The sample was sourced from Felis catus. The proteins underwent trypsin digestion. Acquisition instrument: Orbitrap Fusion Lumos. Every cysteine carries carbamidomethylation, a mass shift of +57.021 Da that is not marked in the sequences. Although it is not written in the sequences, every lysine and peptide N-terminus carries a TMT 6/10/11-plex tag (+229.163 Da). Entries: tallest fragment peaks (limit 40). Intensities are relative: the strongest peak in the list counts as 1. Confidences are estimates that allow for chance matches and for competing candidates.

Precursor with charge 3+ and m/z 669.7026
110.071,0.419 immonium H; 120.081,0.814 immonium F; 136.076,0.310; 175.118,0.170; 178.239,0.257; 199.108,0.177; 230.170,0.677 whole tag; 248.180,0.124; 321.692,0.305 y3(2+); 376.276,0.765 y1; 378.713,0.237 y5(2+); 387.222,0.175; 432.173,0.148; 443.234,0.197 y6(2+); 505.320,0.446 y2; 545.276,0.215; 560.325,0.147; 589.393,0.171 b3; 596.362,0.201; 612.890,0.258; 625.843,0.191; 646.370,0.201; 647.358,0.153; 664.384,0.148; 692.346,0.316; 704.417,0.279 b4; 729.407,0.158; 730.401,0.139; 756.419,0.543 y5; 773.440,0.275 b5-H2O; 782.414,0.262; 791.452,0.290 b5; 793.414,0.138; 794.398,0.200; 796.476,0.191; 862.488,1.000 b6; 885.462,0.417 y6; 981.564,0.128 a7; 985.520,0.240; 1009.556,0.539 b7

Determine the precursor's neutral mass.
2006.086 Da, from (m/z − 1.00728) × 3.

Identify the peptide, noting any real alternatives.
FVLDSAFLEGGHEK (99%)